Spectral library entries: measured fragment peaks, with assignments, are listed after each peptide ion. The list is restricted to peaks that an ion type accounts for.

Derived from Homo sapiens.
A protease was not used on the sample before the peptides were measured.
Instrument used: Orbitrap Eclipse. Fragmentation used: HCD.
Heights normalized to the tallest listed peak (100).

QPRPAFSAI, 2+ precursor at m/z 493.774
Masse 120.081, Int. 27 F immonium
Masse 131.082, Int. 13 int(SA-CO)
Masse 132.102, Int. 67 y1
Masse 141.102, Int. 3 int(PA-CO)
Masse 159.077, Int. 14 int(SA)
Masse 169.097, Int. 5 int(PA)
Masse 203.139, Int. 39 y2
Masse 208.108, Int. 3 b2-H2O
Masse 340.188, Int. 12 b6-H2O²⁺
Masse 364.210, Int. 5 b3-H2O
Masse 365.194, Int. 8 b3-NH3
Masse 382.220, Int. 4 b3
Masse 383.704, Int. 41 b7-H2O²⁺
Masse 392.709, Int. 3 b7²⁺
Masse 428.228, Int. 25 b8²⁺
Masse 484.770, Int. 100 precursor-H2O²⁺
Masse 532.299, Int. 4 b5-H2O
Masse 533.284, Int. 40 b5-NH3
Masse 550.310, Int. 6 b5
Masse 669.383, Int. 11 a6
Masse 679.367, Int. 9 b6-H2O
Masse 680.352, Int. 31 b6-NH3
Masse 697.379, Int. 14 b6
Masse 756.415, Int. 16 a7
Masse 761.430, Int. 4 y7
Masse 766.400, Int. 27 b7-H2O
Masse 767.387, Int. 41 b7-NH3
Masse 784.410, Int. 32 b7
Masse 827.452, Int. 32 a8
Masse 837.437, Int. 15 b8-H2O
Masse 838.422, Int. 37 b8-NH3
Masse 855.447, Int. 37 b8
Masse 858.482, Int. 6 y8
Confidence: confident